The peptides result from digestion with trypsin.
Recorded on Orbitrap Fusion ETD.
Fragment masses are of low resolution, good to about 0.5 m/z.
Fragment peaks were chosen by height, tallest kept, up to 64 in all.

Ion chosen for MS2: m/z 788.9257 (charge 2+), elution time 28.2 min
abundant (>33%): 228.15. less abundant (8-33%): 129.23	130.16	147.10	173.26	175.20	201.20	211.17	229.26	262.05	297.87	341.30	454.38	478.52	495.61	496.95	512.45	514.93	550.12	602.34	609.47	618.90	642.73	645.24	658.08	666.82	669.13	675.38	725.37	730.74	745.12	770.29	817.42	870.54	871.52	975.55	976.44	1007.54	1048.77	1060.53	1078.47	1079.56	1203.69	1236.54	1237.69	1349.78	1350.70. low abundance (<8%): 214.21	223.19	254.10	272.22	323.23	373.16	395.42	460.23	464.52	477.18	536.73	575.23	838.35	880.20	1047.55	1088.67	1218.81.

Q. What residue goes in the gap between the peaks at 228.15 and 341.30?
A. For a gap of 113.15, the match is leucine or isoleucine (L/I), with residue mass 113.08.

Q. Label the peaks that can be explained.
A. 129.23: y1-H2O | 147.10: y1 | 211.17: b2-NH3 | 228.15: b2 | 262.05: y2 | 323.23: b3-H2O | 341.30: b3 | 512.45: y4 | 575.23: y10(2+) | 618.90: y11(2+) | 675.38: y12(2+) | 870.54: y7 | 871.52: y7 iso1 | 1007.54: y8 | 1047.55: b10-H2O | 1060.53: y9-H2O | 1078.47: y9 | 1079.56: y9 iso1 | 1218.81: y11-H2O | 1236.54: y11 | 1237.69: y11 iso1 | 1349.78: y12 | 1350.70: y12 iso1

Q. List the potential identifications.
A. VQLSAAHTKEHLDK
Confidence: high

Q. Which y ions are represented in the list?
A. y1, y2, y4, y7, y8, y9, y10, y11 and y12.